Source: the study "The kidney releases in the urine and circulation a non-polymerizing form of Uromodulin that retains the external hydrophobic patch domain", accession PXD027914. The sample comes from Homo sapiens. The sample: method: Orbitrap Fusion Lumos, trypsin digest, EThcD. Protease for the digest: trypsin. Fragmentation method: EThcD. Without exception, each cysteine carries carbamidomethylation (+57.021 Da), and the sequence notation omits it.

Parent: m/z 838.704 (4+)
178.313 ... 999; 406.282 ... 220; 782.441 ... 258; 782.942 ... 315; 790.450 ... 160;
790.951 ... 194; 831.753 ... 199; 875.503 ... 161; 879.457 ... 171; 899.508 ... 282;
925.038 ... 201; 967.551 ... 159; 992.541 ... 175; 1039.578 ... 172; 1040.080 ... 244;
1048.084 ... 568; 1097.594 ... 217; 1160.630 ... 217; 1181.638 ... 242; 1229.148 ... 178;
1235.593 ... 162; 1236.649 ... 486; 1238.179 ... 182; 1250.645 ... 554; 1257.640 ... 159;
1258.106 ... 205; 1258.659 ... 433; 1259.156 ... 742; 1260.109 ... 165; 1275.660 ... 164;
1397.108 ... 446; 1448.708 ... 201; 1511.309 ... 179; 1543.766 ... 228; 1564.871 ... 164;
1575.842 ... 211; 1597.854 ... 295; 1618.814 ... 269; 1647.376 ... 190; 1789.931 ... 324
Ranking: {"EGKEYGVVLAPDGSTVAVEPLLAGLEAGLQGRR": "90%"}
Theoretical neutral mass: 3350.7834 Da
Matched intensity: 33%
Cleavages seen: 9 of 32
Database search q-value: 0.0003
Protein match: N-acetylmuramoyl-L-alanine amidase (PGLYRP2, Q96PD5)
Protein's organism: Homo sapiens
Measured neutral mass: 3350.787 Da
Explained peaks: 1789.931 c(18)+, 782.942 z(15)++ isotope, 1597.854 c(32)++, 1618.814 c(16)-H+, 782.441 z(15)++, 1040.080 z(21)++ isotope, 1160.630 c(11)+, 925.038 y(18)++, 790.951 y(15)++ isotope, 992.541 c(9)+, 1039.578 z(21)++, 879.457 c(8)+, 1275.660 c(12)+, 1564.871 z(15)+H+, 875.503 y(17)++, 790.450 y(15)++, 967.551 z(19)++